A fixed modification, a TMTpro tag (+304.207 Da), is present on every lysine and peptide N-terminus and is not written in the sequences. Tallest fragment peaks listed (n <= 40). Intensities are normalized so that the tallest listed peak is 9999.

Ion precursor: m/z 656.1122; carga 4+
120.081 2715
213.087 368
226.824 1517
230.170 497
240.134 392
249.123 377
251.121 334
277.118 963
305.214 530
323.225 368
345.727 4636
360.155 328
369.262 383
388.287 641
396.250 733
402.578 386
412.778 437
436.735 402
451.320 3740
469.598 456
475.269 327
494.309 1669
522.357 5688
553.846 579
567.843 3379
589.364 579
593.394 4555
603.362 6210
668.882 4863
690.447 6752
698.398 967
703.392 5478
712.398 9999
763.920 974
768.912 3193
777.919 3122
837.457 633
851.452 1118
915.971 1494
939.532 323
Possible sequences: {"KSYFAMSMFETPAAK": 0.99}
Mods: only the fixed ones
Molecular formula: C102[13C]21H192N20[15N]6O31S2
Error: -0.7 ppm
Matched intensity: 88%
Organism: Bdellovibrio bacteriovorus
Measured neutral mass: 2620.420 Da
Order taken from the database: none
Peak labels:
ion	m/z
immonium F	120.08
internal-PAA	240.13
internal-FE-CO	249.12
internal-FE	277.12
tag ion	305.21
y4 2+	345.73
b1 2+	369.26
y5 2+	396.25
b2 2+	412.78
y1	451.32
b3 2+	494.31
y2	522.36
b4 2+	567.84
y3	593.39
b5 2+	603.36
b6 2+	668.88
y4	690.45
b7-H2O 2+	703.39
b7 2+	712.40
b8-H2O 2+	768.91
b8 2+	777.92
b9 2+	851.45
b10 2+	915.97

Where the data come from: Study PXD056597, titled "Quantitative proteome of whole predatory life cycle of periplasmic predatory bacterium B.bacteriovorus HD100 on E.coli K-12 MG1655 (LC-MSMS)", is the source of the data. Source species: Bdellovibrio bacteriovorus HD100. Recorded for this sample: strain: HD100 and K-12 MG1655; material: cell pellet; genotype: wild type; medium: Ca/HEPES buffer. Digestion was done with trypsin. The data come from Orbitrap Fusion Lumos.